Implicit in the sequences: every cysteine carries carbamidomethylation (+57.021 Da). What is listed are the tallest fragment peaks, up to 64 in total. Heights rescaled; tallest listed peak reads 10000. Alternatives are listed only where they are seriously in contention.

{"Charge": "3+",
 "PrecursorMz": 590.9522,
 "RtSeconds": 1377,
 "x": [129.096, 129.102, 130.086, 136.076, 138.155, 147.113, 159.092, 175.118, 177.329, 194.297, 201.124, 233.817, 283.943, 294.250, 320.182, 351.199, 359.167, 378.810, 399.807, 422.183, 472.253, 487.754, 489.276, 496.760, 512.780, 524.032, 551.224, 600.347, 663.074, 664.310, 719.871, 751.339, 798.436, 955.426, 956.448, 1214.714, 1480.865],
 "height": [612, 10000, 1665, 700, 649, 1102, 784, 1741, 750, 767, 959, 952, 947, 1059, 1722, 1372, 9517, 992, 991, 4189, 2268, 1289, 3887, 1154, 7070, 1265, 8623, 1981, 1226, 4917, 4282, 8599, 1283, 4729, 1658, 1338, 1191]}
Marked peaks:
  175.12 y1
  422.18 y3
  551.22 y4
  664.31 y5
  751.34 y6
  955.43 y8
  359.17 b3
  472.25 b4
  600.35 b5
  351.20 b6^2
  201.12 internal-SI
ID: RSDLKTDGFSIESCR [confident]
Molecular formula: C72H119N23O27S | Theoretical neutral mass: 1769.8366 Da | Error: -1.1 ppm | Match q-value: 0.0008 | From protein: Calpain small subunit 1 (CPNS1, B5X856) | Organism: Salmo salar | Residues whose order the peaks leave open: R1-D3, G8-F9, S13-C14

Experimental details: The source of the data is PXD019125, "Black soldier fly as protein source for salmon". The sample was sourced from Salmo salar. Experimental condition: material: skin mucus; time: 7 weeks of feeding. The proteins had been digested by trypsin. Mass spectrometer Q Exactive, fragmentation HCD.